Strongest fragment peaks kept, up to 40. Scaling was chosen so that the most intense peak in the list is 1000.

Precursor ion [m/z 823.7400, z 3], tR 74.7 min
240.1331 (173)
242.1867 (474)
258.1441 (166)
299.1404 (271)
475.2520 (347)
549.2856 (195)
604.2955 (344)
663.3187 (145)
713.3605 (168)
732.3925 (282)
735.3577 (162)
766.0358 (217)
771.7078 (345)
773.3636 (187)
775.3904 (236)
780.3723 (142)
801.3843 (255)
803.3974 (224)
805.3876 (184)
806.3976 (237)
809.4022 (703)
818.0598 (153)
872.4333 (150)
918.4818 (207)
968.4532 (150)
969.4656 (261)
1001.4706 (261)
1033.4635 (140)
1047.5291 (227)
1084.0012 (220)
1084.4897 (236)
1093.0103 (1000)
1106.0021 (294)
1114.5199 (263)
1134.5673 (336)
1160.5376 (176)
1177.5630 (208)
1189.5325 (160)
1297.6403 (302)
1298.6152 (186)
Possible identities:
1. (+43.01)-LKGTEDEVEKYSESVKEAQEK, probability 65%
2. LKGTEDEVEK(+43.01)YSESVKEAQEK, probability 25%
The peaks do not settle the modification site.
Species: Homo sapiens
Observed mass: 2468.198 Da
Marked peaks for the first candidate:
240.1331 (173) = n/a
242.1867 (474) = n/a
258.1441 (166) = y2-H2O
299.1404 (271) = n/a
475.2520 (347) = y4
549.2856 (195) = n/a
604.2955 (344) = y5
663.3187 (145) = n/a
713.3605 (168) = y12 2+
732.3925 (282) = y6
735.3577 (162) = n/a
766.0358 (217) = n/a
771.7078 (345) = y20 3+
773.3636 (187) = n/a
775.3904 (236) = n/a
780.3723 (142) = n/a
801.3843 (255) = n/a
803.3974 (224) = n/a
805.3876 (184) = n/a
806.3976 (237) = n/a
809.4022 (703) = n/a
818.0598 (153) = precursor-NH3 3+
872.4333 (150) = n/a
918.4818 (207) = y8
968.4532 (150) = n/a
969.4656 (261) = n/a
1001.4706 (261) = n/a
1033.4635 (140) = n/a
1047.5291 (227) = y9
1084.0012 (220) = y19-H2O 2+
1084.4897 (236) = y19-NH3 2+
1093.0103 (1000) = y19 2+
1106.0021 (294) = n/a
1114.5199 (263) = n/a
1134.5673 (336) = y10
1160.5376 (176) = n/a
1177.5630 (208) = n/a
1189.5325 (160) = n/a
1297.6403 (302) = y11
1298.6152 (186) = n/a

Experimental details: The sample was taken from Homo sapiens. Experimental condition: material: saphenous vein tissue; clinical group: varicose vein; extract: 4 M guanidine hydrochloride extract. Proteins were subjected to digestion with trypsin. Precursor fragmentation: HCD.